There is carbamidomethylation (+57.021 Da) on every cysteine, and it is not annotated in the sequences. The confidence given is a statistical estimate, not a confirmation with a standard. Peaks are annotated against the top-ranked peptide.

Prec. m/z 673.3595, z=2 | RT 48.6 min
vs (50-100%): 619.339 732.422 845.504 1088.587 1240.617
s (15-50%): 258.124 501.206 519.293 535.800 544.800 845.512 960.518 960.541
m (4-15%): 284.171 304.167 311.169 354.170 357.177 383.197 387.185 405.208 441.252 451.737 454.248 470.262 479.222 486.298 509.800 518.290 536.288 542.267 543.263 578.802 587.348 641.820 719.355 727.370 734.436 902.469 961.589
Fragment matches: 304.167: y2 +ER, 405.208: y3 +T, 518.290: y4 +L, 619.339: y5 +T, 732.422: y6 +L, 845.512: y7 +L, 960.541: y8 +D, 1088.587: y9 +Q, 544.800: y9^2, 258.124: b2 +AW, 501.206: b4 +QD, 727.370: b6 +LL, 535.800: y9-H2O^2, 536.288: y9-NH3^2, 357.177: internal-QDL, 470.262: internal-QDLL
Top hit: AWQDLLTLTER - high, 99%
Modified residues: none; Chemical formula: C60H96N16O19; Monoisotopic mass: 1344.7038 Da; Precursor error: +0.5 ppm; Explained intensity: 58%; Cleavages seen: 8 of 10; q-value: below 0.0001; Taxon: Caulobacter vibrioides; Residues the ladder does not order: A1-W2, E10-R11

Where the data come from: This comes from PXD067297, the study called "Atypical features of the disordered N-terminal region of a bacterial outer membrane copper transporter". The sample originates from Caulobacter vibrioides NA1000. Conditions of this sample: strain: NA1000; medium: PYE. The sample was digested using trypsin. Instrument for these spectra: timsTOF Pro.